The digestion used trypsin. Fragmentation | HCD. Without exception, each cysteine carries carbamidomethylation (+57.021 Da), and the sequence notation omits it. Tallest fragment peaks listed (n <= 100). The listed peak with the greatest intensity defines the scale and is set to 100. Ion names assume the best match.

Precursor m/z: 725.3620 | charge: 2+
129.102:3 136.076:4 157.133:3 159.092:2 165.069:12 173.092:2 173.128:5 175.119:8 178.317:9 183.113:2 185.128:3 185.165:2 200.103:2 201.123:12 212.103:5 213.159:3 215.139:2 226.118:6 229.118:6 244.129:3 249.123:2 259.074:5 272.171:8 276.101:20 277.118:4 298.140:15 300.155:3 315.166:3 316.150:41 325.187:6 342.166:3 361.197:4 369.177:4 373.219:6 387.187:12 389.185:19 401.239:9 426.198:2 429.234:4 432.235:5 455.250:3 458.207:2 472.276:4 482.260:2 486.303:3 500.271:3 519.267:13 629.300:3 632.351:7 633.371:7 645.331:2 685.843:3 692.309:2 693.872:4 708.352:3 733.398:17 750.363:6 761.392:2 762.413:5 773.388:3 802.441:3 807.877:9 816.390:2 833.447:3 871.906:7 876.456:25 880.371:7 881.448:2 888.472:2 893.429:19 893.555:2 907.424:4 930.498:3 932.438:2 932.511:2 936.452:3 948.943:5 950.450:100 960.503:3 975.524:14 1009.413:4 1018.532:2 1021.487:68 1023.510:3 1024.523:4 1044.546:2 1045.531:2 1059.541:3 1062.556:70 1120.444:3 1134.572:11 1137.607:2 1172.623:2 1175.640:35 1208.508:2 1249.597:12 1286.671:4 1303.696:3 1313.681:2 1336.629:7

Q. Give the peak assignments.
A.
m/z 175.119: y1 +R
m/z 361.197: y2 +W
m/z 432.235: y3 +A
m/z 519.267: y4 +S
m/z 632.351: y5 +L
m/z 733.398: y6 +T
m/z 893.429: y7 +C
m/z 950.450: y8 +G
m/z 1021.487: y9 +A
m/z 1134.572: y10 +L
m/z 1249.597: y11 +D
m/z 1336.629: y12 +S
m/z 201.123: b2 +LS
m/z 316.150: b3 +D
m/z 429.234: b4 +L
m/z 500.271: b5 +A
m/z 932.438: y8-H2O
m/z 183.113: b2-H2O
m/z 298.140: b3-H2O
m/z 482.260: b5-H2O
m/z 173.128: a2
m/z 401.239: a4
m/z 472.276: a5
m/z 157.133: int LA-CO
m/z 185.128: int LA
m/z 215.139: int TL
m/z 229.118: int DL
m/z 300.155: int DLA
m/z 387.187: int SDLA
m/z 159.092: imm(W)

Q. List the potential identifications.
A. LSDLAGCTLSAWR
Match probability: 99%
Probable co-eluting peptide: M(ox)QISVNEFLTPR (2+), giving y2 272.171, b2 276.101, y3 373.219, b3 389.185, y4 486.303, y5 633.371, y6 762.413, y7 876.456, y8 975.524, y9 1062.556, y10 1175.640, y11 1303.696